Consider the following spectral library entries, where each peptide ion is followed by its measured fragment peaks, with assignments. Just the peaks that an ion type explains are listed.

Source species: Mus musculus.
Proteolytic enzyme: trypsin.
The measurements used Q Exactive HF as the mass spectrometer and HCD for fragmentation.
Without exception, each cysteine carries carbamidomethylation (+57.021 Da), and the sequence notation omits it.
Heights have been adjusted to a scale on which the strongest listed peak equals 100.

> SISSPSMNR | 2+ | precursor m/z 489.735
129.113 2 imm. R
158.092 7 y1-NH3
167.081 4 SP-H2O internal
173.128 100 a2
175.118 47 y1
185.092 5 SP internal
201.122 21 b2
270.143 7 b3-H2O
272.134 16 y2-NH3
302.645 6 y5 2+
507.231 6 y4
587.260 5 y5-NH3
604.284 22 y5
691.315 8 y6
760.330 2 y7-H2O
778.348 52 y7
Match probability: 0.99